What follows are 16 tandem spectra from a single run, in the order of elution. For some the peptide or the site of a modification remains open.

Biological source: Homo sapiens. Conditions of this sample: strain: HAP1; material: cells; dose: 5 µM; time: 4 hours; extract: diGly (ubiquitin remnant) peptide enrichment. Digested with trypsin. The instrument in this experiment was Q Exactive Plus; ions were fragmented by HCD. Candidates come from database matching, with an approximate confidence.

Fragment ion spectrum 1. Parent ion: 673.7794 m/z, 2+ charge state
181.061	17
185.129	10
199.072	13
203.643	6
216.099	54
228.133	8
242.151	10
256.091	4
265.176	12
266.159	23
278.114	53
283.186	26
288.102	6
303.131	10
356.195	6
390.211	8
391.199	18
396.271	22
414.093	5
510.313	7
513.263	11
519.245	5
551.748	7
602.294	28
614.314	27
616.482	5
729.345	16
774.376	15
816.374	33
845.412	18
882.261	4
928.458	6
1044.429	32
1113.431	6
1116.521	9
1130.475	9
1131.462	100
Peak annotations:
m/z 185.13: y1
m/z 513.26: y4
m/z 614.31: y5
m/z 729.35: y6
m/z 816.37: y7
m/z 1044.43: y8
m/z 1131.46: y9
m/z 216.10: b2
m/z 303.13: b3
m/z 199.07: b2-NH3
Best hit: SQSC[+125.0477]SDTAQER[+10.0083] [90%]
Source protein: E3 ubiquitin-protein ligase RNF169 (RNF169, Q8NCN4); Residues: 290-300

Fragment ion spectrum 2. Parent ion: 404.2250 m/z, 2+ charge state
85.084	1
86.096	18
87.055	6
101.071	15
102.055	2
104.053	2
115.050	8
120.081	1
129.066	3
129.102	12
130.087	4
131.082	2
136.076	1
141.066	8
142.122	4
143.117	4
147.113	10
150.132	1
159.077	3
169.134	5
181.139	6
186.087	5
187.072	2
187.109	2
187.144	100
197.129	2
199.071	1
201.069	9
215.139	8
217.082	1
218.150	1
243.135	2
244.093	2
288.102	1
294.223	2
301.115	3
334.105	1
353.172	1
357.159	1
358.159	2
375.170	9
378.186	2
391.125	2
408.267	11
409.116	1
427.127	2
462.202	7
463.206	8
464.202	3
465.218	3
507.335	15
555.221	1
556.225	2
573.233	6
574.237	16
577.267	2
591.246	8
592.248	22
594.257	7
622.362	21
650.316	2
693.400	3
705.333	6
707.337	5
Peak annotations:
m/z 181.14: y1
m/z 294.22: y2
m/z 408.27: y3
m/z 507.34: y4
m/z 622.36: y5
m/z 693.40: y6
m/z 115.05: b2
m/z 186.09: b3
m/z 301.12: b4
m/z 87.06: a2
m/z 244.09: internal-GAD
m/z 86.10: immonium L/I
Best hit: GGADVNIR(+6) [99%]
Source protein: U1 small nuclear ribonucleoprotein 70 kDa (SNRNP70, P08621); Residues: 202-209

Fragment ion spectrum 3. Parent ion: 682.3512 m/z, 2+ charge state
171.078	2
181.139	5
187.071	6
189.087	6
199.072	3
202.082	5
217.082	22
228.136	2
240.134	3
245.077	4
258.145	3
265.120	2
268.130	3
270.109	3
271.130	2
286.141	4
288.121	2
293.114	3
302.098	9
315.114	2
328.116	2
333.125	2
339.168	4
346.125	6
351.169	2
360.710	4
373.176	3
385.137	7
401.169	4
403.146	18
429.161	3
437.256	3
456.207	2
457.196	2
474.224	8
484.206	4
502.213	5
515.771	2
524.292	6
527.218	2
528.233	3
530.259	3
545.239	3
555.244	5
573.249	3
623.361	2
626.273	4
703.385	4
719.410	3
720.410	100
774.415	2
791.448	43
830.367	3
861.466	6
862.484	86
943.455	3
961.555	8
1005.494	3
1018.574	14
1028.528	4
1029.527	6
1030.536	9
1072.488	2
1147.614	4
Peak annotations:
m/z 181.14: y1
m/z 437.26: y5
m/z 524.29: y6
m/z 623.36: y7
m/z 720.41: y8
m/z 360.71: y8^2
m/z 791.45: y9
m/z 862.48: y10
m/z 961.56: y11
m/z 1018.57: y12
m/z 1147.61: y13
m/z 217.08: b2
m/z 346.13: b3
m/z 403.15: b4
m/z 502.21: b5
m/z 573.25: b6
m/z 703.39: y8-NH3
m/z 774.42: y9-NH3
m/z 199.07: b2-H2O
m/z 328.12: b3-H2O
m/z 385.14: b4-H2O
m/z 484.21: b5-H2O
m/z 555.24: b6-H2O
m/z 626.27: b7-H2O
m/z 189.09: a2
m/z 187.07: internal-EG
m/z 202.08: internal-SGG
m/z 228.14: internal-GVA
m/z 240.13: internal-AAP
m/z 245.08: internal-DE
m/z 268.13: internal-EGV-H2O
m/z 286.14: internal-EGV
m/z 302.10: internal-DEG
m/z 401.17: internal-DEGV
Best hit: TDEGVAAPVSGGAAR(+6) [99%]
Source protein: Bridge-like lipid transfer protein family member 3A (BLTP3A, Q6BDS2); Residues: 1078-1092

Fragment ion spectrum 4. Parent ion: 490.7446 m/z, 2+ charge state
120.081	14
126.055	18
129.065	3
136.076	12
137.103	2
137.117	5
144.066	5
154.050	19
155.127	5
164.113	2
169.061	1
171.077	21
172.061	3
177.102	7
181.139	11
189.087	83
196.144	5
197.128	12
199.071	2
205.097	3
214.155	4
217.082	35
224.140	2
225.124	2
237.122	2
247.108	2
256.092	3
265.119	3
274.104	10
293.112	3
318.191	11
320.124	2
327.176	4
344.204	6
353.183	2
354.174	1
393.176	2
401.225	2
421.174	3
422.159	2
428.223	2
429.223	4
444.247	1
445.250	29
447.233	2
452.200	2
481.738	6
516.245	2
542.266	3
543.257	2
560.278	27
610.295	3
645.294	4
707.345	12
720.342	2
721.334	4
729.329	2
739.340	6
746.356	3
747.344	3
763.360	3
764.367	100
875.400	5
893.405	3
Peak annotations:
m/z 155.13: y1
m/z 318.19: y2
m/z 447.23: y3
m/z 610.30: y4
m/z 739.34: y5
m/z 137.12: y1-H2O
m/z 429.22: y3-H2O
m/z 721.33: y5-H2O
m/z 224.14: b2-H2O
m/z 225.12: b2-NH3
m/z 353.18: b3-H2O
m/z 516.25: b4-H2O
m/z 645.29: b5-H2O
m/z 214.16: a2
m/z 481.74: precursor-H2O^2
m/z 136.08: immonium Y
Best hit: QIEYEYK(+8) [90%]
Source protein: Lamin-B1 (LMNB1, P20700); Residues: 235-241

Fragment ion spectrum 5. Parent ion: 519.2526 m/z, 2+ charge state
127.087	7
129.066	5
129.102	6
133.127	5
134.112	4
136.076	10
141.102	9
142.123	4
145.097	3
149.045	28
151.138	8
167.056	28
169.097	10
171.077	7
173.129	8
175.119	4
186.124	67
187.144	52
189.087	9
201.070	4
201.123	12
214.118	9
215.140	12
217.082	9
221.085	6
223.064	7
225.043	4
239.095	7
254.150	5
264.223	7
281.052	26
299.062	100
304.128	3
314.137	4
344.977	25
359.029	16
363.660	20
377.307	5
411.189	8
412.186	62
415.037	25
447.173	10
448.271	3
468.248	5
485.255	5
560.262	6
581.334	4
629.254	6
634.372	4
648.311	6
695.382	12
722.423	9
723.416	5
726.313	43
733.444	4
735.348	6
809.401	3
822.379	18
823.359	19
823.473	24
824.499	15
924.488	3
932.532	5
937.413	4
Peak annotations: no ion series assigned
Best hit: not identified

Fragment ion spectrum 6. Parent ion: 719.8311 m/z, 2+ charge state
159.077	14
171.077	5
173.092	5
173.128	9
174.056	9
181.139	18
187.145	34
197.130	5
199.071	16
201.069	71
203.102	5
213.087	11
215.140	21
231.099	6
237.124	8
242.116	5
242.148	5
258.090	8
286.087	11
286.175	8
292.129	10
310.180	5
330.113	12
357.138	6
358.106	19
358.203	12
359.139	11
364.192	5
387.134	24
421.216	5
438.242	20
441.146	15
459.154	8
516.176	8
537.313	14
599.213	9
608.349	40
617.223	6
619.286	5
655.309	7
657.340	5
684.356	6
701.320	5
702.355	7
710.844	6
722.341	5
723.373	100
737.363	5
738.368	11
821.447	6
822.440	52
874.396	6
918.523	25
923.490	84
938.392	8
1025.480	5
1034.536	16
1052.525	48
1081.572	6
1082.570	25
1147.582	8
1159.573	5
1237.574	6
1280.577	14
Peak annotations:
m/z 181.14: y1
m/z 310.18: y2
m/z 438.24: y3
m/z 537.31: y4
m/z 608.35: y5
m/z 723.37: y6
m/z 822.44: y7
m/z 923.49: y8
m/z 1052.53: y9
m/z 1280.58: y10
m/z 159.08: b2
m/z 387.13: b3
m/z 516.18: b4
m/z 617.22: b5
m/z 421.22: y3-NH3
m/z 1034.54: y9-H2O
m/z 599.21: b5-H2O
m/z 359.14: a3
m/z 203.10: internal-ET-CO
m/z 213.09: internal-ET-H2O
m/z 231.10: internal-ET
m/z 258.09: internal-GC[+125.0477]-CO
m/z 286.09: internal-GC[+125.0477]
m/z 330.11: internal-C[+125.0477]E-CO
m/z 358.11: internal-C[+125.0477]E
m/z 441.15: internal-C[+125.0477]ET-H2O
m/z 459.15: internal-C[+125.0477]ET
Best hit: TGC[+125.0477]ETVDAVQER[+6.0201] [90%]
Source protein: SUN domain-containing protein 1 (SUN1, O94901); Residues: 497-508

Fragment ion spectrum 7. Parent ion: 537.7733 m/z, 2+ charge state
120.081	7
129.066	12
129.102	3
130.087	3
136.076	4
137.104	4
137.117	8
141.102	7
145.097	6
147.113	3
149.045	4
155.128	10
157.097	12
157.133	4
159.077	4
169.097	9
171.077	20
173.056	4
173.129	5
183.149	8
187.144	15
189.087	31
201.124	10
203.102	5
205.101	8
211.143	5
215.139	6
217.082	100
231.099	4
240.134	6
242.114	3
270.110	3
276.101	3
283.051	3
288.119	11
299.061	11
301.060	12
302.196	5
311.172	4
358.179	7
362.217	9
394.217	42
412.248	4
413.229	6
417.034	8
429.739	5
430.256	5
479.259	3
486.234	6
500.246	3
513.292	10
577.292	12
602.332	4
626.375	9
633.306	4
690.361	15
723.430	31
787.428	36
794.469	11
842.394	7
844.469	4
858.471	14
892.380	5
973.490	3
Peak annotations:
m/z 155.13: y1
m/z 302.20: y2
m/z 430.26: y3
m/z 577.29: y4
m/z 787.43: y6
m/z 394.22: y6^2
m/z 858.47: y7
m/z 429.74: y7^2
m/z 973.49: y8
m/z 217.08: b2
m/z 288.12: b3
m/z 137.12: y1-H2O
m/z 413.23: y3-NH3
m/z 513.29: y4-CH4SO
m/z 626.38: y5-CH4SO
m/z 723.43: y6-CH4SO
m/z 362.22: y6-CH4SO^2
m/z 794.47: y7-CH4SO
m/z 270.11: b3-H2O
m/z 189.09: a2
m/z 141.10: internal-AP-CO
m/z 169.10: internal-AP
m/z 183.15: internal-PL-CO
m/z 211.14: internal-PL
m/z 276.10: internal-M(ox)Q
m/z 358.18: internal-PLM(ox)
m/z 633.31: internal-PLM(ox)QF
m/z 120.08: immonium F
Best hit: TDAPLM(ox)QFK(+8) [99%]
Source protein: tRNA (guanine(27)-N(2))-dimethyltransferase (TRMT1L, Q7Z2T5); Residues: 677-685

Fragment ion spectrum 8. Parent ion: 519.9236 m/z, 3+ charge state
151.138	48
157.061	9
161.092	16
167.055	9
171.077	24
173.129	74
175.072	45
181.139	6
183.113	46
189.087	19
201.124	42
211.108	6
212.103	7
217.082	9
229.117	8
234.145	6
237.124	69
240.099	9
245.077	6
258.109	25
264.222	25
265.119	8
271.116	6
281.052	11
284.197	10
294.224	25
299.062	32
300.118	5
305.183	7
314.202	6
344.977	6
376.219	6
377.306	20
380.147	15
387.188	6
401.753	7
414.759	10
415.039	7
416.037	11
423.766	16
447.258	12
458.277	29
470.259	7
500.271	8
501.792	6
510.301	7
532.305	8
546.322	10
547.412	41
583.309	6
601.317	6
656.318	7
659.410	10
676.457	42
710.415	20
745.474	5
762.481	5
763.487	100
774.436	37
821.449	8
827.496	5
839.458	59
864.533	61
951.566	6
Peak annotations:
m/z 151.14: y1
m/z 314.20: y2
m/z 532.31: y4
m/z 827.50: y6
m/z 229.12: b2
m/z 470.26: y7-NH3^2
m/z 656.32: y10-H2O^2
m/z 211.11: b2-H2O
m/z 201.12: a2
Best hit: EVEEDEYK(+4)AFYK(+4) [35%]

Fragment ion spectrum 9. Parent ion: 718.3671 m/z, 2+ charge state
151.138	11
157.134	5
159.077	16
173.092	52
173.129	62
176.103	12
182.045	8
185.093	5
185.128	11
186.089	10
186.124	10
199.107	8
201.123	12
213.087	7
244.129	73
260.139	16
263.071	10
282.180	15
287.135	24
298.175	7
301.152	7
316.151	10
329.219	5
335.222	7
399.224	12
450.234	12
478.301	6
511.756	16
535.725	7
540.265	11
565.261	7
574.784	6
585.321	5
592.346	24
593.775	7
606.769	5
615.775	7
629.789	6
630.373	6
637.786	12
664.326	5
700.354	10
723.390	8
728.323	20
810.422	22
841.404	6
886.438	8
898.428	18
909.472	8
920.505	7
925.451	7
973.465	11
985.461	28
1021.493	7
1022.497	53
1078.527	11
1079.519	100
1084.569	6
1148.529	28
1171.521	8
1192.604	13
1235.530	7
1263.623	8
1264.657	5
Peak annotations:
m/z 185.13: y1
m/z 282.18: y2
m/z 478.30: y4
m/z 592.35: y6
m/z 723.39: y7
m/z 810.42: y8
m/z 925.45: y9
m/z 1022.50: y10
m/z 511.76: y10^2
m/z 1079.52: y11
m/z 540.27: y11^2
m/z 1192.60: y12
m/z 1263.62: y13
m/z 173.09: b2
m/z 244.13: b3
m/z 185.09: internal-PD-CO
m/z 213.09: internal-PD
Best hit: TAALGPDSMGGPVPR(+10) [99%]
Source protein: Protein YIF1A (YIF1A, O95070); Residues: 251-265

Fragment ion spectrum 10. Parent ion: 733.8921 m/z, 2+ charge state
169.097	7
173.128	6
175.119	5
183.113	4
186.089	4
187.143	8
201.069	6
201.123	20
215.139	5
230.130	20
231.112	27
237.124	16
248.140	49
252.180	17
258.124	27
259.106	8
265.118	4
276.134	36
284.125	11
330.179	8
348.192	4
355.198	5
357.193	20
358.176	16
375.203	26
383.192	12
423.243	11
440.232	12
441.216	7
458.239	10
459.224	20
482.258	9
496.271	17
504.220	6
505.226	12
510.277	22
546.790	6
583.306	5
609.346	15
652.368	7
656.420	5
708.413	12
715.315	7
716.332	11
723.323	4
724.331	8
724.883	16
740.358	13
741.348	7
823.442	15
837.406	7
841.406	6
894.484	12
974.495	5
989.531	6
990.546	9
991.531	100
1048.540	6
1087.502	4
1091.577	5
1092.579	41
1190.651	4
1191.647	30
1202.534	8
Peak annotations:
m/z 252.18: y2
m/z 423.24: y4
m/z 510.28: y5
m/z 609.35: y6
m/z 708.41: y7
m/z 823.44: y8
m/z 894.48: y9
m/z 991.53: y10
m/z 496.27: y10^2
m/z 1092.58: y11
m/z 546.79: y11^2
m/z 1191.65: y12
m/z 276.13: b2
m/z 375.20: b3
m/z 974.50: y10-NH3
m/z 258.12: b2-H2O
m/z 259.11: b2-NH3
m/z 357.19: b3-H2O
m/z 358.18: b3-NH3
m/z 458.24: b4-H2O
m/z 459.22: b4-NH3
m/z 841.41: b8-NH3
m/z 248.14: a2
m/z 724.88: precursor-H2O^2
m/z 169.10: internal-PA
m/z 173.13: internal-VT-CO
m/z 183.11: internal-VT-H2O
m/z 201.12: internal-VT
m/z 284.13: internal-PAD
m/z 330.18: internal-FVT-H2O
m/z 348.19: internal-FVT
m/z 383.19: internal-PADV
m/z 482.26: internal-PADVV
Best hit: QFVTPADVVSGNPK(+8) [99%]

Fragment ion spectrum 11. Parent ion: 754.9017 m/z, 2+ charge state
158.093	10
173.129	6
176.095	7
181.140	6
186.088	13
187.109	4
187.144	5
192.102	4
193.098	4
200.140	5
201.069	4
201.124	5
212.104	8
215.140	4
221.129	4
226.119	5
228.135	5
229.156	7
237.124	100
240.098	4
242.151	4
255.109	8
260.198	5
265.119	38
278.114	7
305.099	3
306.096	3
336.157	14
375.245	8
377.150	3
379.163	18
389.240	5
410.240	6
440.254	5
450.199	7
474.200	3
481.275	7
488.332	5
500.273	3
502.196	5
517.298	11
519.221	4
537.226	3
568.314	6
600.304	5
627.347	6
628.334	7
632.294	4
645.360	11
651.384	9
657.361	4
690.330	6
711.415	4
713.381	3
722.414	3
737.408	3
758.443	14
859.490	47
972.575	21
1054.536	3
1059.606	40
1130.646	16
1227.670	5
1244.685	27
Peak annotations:
m/z 260.20: y2
m/z 389.24: y3
m/z 517.30: y4
m/z 645.36: y5
m/z 758.44: y6
m/z 859.49: y7
m/z 972.58: y8
m/z 1059.61: y9
m/z 1130.65: y10
m/z 1244.69: y11
m/z 265.12: b2
m/z 379.16: b3
m/z 450.20: b4
m/z 537.23: b5
m/z 500.27: y4-NH3
m/z 628.33: y5-NH3
m/z 1227.67: y11-NH3
m/z 519.22: b5-H2O
m/z 237.12: a2
m/z 158.09: internal-NA-CO
m/z 173.13: internal-SI-CO
m/z 186.09: internal-NA
m/z 187.14: internal-IT-CO
m/z 201.12: internal-SI
m/z 215.14: internal-IT
m/z 242.15: internal-LQ
m/z 278.11: internal-YN
Best hit: TYNASITLQQQ(deam)LK [98%]
Source protein: DNA topoisomerase 1 (TOP1, P11387); Residues: 591-603

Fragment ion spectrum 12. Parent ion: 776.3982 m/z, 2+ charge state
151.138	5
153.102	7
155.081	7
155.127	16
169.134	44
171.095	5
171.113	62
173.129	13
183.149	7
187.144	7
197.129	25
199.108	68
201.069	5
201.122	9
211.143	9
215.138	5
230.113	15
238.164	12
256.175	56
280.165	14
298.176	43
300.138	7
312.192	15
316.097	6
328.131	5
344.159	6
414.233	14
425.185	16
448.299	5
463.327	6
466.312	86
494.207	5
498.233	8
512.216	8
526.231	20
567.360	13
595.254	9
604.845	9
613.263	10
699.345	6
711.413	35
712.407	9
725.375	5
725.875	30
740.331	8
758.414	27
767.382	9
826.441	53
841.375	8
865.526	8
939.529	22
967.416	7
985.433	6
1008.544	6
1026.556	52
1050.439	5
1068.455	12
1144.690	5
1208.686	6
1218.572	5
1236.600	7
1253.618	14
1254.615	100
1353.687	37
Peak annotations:
m/z 155.13: y1
m/z 256.18: y2
m/z 466.31: y4
m/z 567.36: y5
m/z 711.41: y7
m/z 826.44: y8
m/z 939.53: y9
m/z 1026.56: y10
m/z 1254.62: y11
m/z 1353.69: y12
m/z 725.88: y13^2
m/z 199.11: b2
m/z 298.18: b3
m/z 526.23: b4
m/z 613.26: b5
m/z 841.38: b7
m/z 985.43: b9
m/z 238.16: y2-H2O
m/z 448.30: y4-H2O
m/z 1008.54: y10-H2O
m/z 1236.60: y11-H2O
m/z 280.17: b3-H2O
m/z 595.25: b5-H2O
m/z 967.42: b9-H2O
m/z 171.11: a2
m/z 169.13: internal-PV-CO
m/z 173.13: internal-SI-CO
m/z 183.15: internal-PI-CO
m/z 187.14: internal-IT-CO
m/z 197.13: internal-PV
m/z 201.12: internal-SI
m/z 211.14: internal-PI
m/z 215.14: internal-IT
m/z 300.14: internal-VC[+125.0477]-CO
m/z 312.19: internal-TPI
m/z 316.10: internal-C[+125.0477]S
m/z 328.13: internal-VC[+125.0477]
m/z 425.19: internal-PVC[+125.0477]
m/z 512.22: internal-PVC[+125.0477]S
m/z 740.33: internal-PVC[+125.0477]SID
Best hit: TPVC[+125.0477]SIDGSTPITK[+8.0142] [90%]
Source protein: Reticulon-3 (RTN3, O95197); Residues: 387-400

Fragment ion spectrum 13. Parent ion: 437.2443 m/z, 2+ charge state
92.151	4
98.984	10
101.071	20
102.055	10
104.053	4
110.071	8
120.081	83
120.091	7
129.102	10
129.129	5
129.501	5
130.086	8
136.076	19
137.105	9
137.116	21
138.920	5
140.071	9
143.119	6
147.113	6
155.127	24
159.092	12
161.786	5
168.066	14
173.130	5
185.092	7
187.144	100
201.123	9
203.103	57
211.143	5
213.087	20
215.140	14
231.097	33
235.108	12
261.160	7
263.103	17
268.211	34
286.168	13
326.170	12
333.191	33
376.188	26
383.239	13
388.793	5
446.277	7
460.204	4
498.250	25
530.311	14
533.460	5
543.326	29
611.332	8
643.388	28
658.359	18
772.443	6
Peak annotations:
m/z 155.13: y1
m/z 268.21: y2
m/z 383.24: y3
m/z 530.31: y4
m/z 643.39: y5
m/z 772.44: y6
m/z 231.10: b2
m/z 137.12: y1-H2O
m/z 213.09: b2-H2O
m/z 326.17: b3-H2O
m/z 203.10: a2
m/z 376.19: internal-LFD
m/z 102.06: immonium E
m/z 120.08: immonium F
Best hit: TELFDLK(+8) [99%]
Source protein: Homeobox protein cut-like 1 (CUX1, P39880); Residues: 209-215

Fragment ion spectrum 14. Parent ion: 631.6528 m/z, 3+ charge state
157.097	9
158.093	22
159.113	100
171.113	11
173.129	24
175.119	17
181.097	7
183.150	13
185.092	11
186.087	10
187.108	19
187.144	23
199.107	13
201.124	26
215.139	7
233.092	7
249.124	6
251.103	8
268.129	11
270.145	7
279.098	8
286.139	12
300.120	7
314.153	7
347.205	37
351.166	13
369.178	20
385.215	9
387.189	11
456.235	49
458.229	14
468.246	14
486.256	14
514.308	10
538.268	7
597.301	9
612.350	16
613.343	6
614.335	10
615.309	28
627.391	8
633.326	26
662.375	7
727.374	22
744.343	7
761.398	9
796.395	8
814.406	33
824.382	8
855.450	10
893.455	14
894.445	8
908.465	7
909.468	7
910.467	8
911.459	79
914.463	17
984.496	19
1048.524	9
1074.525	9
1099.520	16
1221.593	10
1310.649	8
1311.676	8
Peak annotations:
m/z 612.35: y6
m/z 727.37: y7
m/z 814.41: y8
m/z 911.46: y9
m/z 456.24: y9^2
m/z 1074.53: y10
m/z 1221.59: y11
m/z 187.11: b2
m/z 796.40: y8-H2O
m/z 893.46: y9-H2O
m/z 159.11: a2
m/z 268.13: internal-PTS-H2O
m/z 286.14: internal-PTS
m/z 300.12: internal-PSD
m/z 387.19: internal-PTST
m/z 486.26: internal-PTSTV
m/z 633.33: internal-PTSTVF
Best hit: SVPTSTVFYPSDGVATEK(+8) [90%]
Source protein: Transketolase (TKT, P29401); Residues: 439-456

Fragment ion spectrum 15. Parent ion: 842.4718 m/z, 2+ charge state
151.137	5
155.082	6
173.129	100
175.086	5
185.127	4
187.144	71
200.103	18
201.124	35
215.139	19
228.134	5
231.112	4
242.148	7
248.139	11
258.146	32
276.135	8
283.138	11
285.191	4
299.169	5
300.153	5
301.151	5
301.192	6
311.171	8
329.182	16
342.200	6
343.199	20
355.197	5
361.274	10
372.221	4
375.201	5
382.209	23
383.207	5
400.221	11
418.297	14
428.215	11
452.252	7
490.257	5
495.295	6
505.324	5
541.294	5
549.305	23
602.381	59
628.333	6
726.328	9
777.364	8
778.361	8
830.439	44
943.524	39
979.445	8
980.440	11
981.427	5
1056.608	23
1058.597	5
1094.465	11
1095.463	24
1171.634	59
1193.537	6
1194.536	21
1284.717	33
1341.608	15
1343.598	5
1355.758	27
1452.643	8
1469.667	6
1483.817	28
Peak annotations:
m/z 151.14: y1
m/z 361.27: y3
m/z 418.30: y4
m/z 505.32: y5
m/z 602.38: y6
m/z 830.44: y7
m/z 943.52: y8
m/z 1056.61: y9
m/z 1171.63: y10
m/z 1284.72: y11
m/z 1355.76: y12
m/z 1483.82: y14
m/z 201.12: b2
m/z 258.15: b3
m/z 329.18: b4
m/z 400.22: b5
m/z 628.33: b7
m/z 311.17: b4-H2O
m/z 382.21: b5-H2O
m/z 495.30: b6-H2O
m/z 173.13: a2
m/z 155.08: internal-GP
m/z 185.13: internal-AL
m/z 200.10: internal-GAA
m/z 228.13: internal-VGA
m/z 355.20: internal-SGPI
m/z 452.25: internal-PSGPI
Best hit: TVGAALDILC[+125.0477]PSGPIK[+4.0251] [90%]
Source protein: Beta-galactosidase (GLB1, P16278); Residues: 384-399

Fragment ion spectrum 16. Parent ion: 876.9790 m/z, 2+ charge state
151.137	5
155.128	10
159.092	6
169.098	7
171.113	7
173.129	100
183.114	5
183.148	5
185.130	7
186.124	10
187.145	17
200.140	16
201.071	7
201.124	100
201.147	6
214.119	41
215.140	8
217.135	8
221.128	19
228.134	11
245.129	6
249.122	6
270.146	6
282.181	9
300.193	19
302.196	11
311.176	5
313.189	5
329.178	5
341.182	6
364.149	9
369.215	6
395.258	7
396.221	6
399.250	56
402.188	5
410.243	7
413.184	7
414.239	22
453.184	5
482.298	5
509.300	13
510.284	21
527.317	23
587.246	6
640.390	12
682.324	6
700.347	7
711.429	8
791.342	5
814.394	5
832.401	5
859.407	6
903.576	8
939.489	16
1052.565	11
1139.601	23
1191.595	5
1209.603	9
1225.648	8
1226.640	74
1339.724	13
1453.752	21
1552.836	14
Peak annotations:
m/z 155.13: y1
m/z 302.20: y2
m/z 399.25: y3
m/z 640.39: y5
m/z 711.43: y6
m/z 939.49: y7
m/z 1052.57: y8
m/z 1139.60: y9
m/z 1339.72: y11
m/z 1453.75: y12
m/z 1552.84: y13
m/z 201.12: b2
m/z 300.19: b3
m/z 414.24: b4
m/z 527.32: b5
m/z 1226.64: b11
m/z 509.30: y4-H2O
m/z 183.11: b2-H2O
m/z 282.18: b3-H2O
m/z 396.22: b4-H2O
m/z 1209.60: b11-NH3
m/z 173.13: a2
m/z 185.13: internal-AL
m/z 186.12: internal-VN-CO
m/z 200.14: internal-NI-CO
m/z 214.12: internal-VN
m/z 217.14: internal-PF-CO
m/z 228.13: internal-NI
m/z 245.13: internal-PF
m/z 313.19: internal-VVN
m/z 410.24: internal-ALQP
m/z 413.18: internal-LC[+125.0477]A
Best hit: TVVNISSLC[+125.0477]ALQPFK[+8.0142] [90%]
Source protein: Sepiapterin reductase (SPR, P35270); Residues: 151-165